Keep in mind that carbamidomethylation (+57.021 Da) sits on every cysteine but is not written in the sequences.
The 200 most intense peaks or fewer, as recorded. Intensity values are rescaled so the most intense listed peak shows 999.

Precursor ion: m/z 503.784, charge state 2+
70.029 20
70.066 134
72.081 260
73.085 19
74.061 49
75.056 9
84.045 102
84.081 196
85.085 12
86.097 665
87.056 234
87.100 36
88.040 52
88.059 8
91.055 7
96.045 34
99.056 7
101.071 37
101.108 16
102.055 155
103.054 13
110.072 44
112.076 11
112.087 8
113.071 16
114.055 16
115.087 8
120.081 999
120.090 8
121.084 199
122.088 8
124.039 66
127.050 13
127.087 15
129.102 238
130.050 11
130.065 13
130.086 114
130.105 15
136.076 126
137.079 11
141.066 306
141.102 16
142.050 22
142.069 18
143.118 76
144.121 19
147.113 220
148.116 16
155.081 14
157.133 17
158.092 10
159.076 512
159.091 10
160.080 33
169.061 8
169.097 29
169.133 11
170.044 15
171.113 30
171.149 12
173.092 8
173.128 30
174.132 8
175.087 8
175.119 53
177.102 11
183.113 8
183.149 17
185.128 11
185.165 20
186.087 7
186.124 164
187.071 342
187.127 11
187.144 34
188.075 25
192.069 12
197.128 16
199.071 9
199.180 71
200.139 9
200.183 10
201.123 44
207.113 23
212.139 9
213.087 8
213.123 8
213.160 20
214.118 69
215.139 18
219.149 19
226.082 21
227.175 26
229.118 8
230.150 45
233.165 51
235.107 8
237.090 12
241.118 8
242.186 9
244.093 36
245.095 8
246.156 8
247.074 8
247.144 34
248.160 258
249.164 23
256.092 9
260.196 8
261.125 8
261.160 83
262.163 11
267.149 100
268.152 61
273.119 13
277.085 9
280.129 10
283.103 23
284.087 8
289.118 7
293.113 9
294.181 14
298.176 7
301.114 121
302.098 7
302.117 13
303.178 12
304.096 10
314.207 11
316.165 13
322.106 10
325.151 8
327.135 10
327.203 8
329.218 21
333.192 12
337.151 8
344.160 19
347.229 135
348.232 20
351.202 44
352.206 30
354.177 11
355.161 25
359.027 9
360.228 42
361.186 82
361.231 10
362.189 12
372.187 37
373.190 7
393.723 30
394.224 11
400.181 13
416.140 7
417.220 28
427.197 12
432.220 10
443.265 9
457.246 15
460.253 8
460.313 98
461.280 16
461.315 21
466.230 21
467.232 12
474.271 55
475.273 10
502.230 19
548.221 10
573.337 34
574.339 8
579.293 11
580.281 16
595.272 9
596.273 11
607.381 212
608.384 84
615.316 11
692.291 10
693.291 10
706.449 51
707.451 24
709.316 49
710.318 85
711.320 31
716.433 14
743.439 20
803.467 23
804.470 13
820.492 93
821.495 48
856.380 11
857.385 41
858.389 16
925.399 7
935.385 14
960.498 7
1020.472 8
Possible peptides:
* GENVFLVTK (confidence 0.99)
Modifications: none
Formula: C46H75N11O14
Monoisotopic mass: 1005.5495 Da
Explained intensity: 70%
Protein match: PhoH family protein (Cthe_1304, A3DF07)
Residues: 114-122
Protein's organism: Acetivibrio thermocellus
Identified fragments: 120.081 is Imm-F, 86.097 is Imm-L/I, 159.076 is a2, 187.071 is b2, 72.081 is Imm-V, 248.160 is y2, 129.102 is y1-H2O, 87.056 is Imm-N, 147.113 is y1, 607.381 is y5, 121.084 is Imm-F+i, 84.081 is Imm-K-NH3, 186.124 is internal NV-CO, 102.055 is Imm-E, 347.229 is y3, 301.114 is b3, 130.086 is y1-NH3, 84.045 is Imm-E-H2O, 460.313 is y4, 820.492 is y7, 608.384 is y5+i, 261.160 is internal FL, 361.186 is internal NVF, 214.118 is internal NV, 474.271 is internal NVFL, 233.165 is internal FL-CO, 706.449 is y6, 74.061 is Imm-T, 821.495 is y7+i, 230.150 is y2-H2O, 201.123 is internal VT, 360.228 is internal VFL, 372.187 is a4, 244.093 is internal EN, 87.100 is Imm-L/I+i, 247.144 is internal VF, 160.080 is a2+i, 173.128 is internal VT-CO, 188.075 is b2+i, 707.451 is y6+i, 803.467 is y7-NH3, 283.103 is b3-H2O, 249.164 is y2+i, 226.082 is internal EN-H2O, 461.315 is y4+i, 329.218 is y3-H2O, 213.160 is internal LV, 185.165 is internal LV-CO, 348.232 is y3+i, 219.149 is internal VF-CO, 73.085 is Imm-V+i, 101.108 is Imm-K, 148.116 is y1+i, 804.470 is y7-NH3+i, 273.119 is a3, 302.117 is b3+i, 400.181 is b4, 362.189 is internal NVF+i, 85.085 is Imm-K-NH3+i, 262.163 is internal FL+i, 187.127 is internal NV-CO+i, 314.207 is internal LVT, 361.231 is internal VFL+i, 475.273 is internal NVFL+i, 183.113 is internal VT-H2O, 284.087 is b3-NH3, 174.132 is internal VT-CO+i, 88.059 is Imm-N+i, 122.088 is Imm-F+2i, 169.061 is b2-H2O, 245.095 is internal EN+i, 373.190 is a4+i

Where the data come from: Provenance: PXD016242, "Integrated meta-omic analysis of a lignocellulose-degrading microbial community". Conditions of this sample: organism: SEM1b microbial consortium (Ruminiclostridium thermocellum, Coprothermobacter proteolyticus, Methanothermobacter thermautotrophicus and others); material: cells from culture; medium: spruce cellulose medium; time: 23 h. The proteins underwent trypsin digestion. Spectra were acquired by HCD fragmentation; the instrument was Q Exactive.